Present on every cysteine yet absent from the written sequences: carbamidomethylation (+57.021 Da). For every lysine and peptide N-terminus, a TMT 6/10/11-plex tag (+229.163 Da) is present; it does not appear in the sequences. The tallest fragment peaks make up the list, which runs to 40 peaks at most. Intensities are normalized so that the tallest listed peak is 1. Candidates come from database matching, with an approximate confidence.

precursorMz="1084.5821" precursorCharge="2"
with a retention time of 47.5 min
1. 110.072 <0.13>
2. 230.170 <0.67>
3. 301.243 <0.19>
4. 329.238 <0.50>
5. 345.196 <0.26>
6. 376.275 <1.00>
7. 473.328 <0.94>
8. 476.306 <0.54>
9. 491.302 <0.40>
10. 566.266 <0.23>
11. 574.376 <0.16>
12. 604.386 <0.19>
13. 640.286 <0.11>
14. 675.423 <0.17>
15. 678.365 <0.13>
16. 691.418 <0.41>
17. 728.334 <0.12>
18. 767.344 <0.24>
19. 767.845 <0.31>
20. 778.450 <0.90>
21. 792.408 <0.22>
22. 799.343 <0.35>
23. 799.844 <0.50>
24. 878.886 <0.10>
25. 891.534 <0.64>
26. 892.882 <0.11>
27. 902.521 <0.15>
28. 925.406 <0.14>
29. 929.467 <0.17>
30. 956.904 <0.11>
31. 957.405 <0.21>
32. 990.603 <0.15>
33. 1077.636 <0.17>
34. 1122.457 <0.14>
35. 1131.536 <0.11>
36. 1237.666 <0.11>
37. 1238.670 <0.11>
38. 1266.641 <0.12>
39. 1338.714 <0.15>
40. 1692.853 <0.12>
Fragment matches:
  230.17 intact tag
  301.24 a1
  329.24 b1
  376.28 y1
  473.33 y2
  476.31 b2
  574.38 y3
  675.42 y4
  902.52 b6
  1266.64 y9
  1692.85 y13
Peptide matches:
* VFPTLDCASCITTPK	0.99
PTMs: only the fixed ones | Formula: C90[13C]8H160N20[15N]2O28S2 | Share of listed intensity explained: 40% | Backbone bonds with an ion: 7 of 14 | Source protein: CoB--CoM heterodisulfide reductase iron-sulfur subunit A family protein (DQK91_16370, A0A6P1ZHA7) | Measured neutral mass: 2167.150 Da | Residues the ladder does not order: P3-D6, C7-I11
Probable second peptide in the scan: DIGYNHSDM[Oxidation]GFDWETCSVISSIDK, 3+, precursor 1084.17. Ions: y2 491.30, y3 604.39, b4 678.37, y4 691.42, y5 778.45, b5 792.41, y6 891.53, b6 929.47, y7 990.60, y8 1077.64, y9 1237.67, y10 1338.71

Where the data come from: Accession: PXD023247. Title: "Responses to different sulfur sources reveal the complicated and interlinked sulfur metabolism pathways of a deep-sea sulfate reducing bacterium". organism=Oceanidesulfovibrio marinus. The sample: run type: fraction series; strain: CS1; material: cells. Digestion of the proteins employed trypsin. Mass spectrometer: Q Exactive Plus. Fragmentation method: HCD.